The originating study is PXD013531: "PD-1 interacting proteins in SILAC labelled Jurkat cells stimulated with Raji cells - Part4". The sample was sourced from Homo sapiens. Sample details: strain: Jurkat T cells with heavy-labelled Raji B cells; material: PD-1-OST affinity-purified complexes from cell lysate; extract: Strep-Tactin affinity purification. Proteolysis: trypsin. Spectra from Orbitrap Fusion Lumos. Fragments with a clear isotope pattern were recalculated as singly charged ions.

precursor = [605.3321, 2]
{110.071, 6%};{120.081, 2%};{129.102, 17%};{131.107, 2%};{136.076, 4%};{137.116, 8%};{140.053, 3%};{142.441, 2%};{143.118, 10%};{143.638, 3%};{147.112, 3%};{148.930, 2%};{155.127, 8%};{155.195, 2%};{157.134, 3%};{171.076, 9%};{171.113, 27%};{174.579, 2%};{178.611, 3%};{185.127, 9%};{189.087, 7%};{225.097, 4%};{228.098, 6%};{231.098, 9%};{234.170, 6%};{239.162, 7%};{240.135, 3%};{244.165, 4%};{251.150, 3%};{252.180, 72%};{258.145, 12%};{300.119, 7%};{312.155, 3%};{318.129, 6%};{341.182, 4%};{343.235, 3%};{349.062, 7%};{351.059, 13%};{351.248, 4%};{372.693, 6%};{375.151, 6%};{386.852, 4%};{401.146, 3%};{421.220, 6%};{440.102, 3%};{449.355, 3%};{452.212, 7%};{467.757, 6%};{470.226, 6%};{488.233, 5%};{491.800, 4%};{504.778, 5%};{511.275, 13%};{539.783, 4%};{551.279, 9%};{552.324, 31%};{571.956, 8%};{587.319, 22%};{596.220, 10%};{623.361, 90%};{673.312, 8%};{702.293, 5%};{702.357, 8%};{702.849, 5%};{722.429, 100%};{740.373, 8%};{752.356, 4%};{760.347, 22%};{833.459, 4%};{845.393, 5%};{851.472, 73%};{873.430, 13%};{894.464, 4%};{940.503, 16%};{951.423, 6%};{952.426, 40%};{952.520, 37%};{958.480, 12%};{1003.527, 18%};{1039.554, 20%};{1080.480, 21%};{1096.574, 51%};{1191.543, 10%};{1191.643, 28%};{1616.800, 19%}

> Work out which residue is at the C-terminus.
K (lysine).

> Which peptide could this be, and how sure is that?
LGSTEVASNVPK[+8.0142] 99%

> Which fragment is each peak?
| m/z | ion |
|---|---|
| 137.116 | y1-H2O |
| 143.118 | a2 |
| 155.127 | y1 |
| 171.076 | ST-H2O internal |
| 171.113 | b2 |
| 189.087 | ST internal |
| 231.098 | TE internal |
| 234.170 | y2-H2O |
| 240.135 | b3-H2O |
| 252.180 | y2 |
| 258.145 | b3 |
| 300.119 | STE-H2O internal |
| 318.129 | STE internal |
| 341.182 | b4-H2O |
| 351.248 | y3 |
| 375.151 | GSTE internal |
| 467.757 | y9-H2O++ |
| 470.226 | b5-H2O |
| 488.233 | b5 |
| 511.275 | y10-H2O++ |
| 539.783 | y11-H2O++ |
| 552.324 | y5 |
| 623.361 | y6 |
| 722.429 | y7 |
| 833.459 | y8-H2O |
| 851.472 | y8 |
| 952.520 | y9 |
| 958.480 | b10 |
| 1039.554 | y10 |
| 1096.574 | y11 |

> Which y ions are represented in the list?
y1, y2, y3, y5, y6, y7, y8, y9, y10 and y11.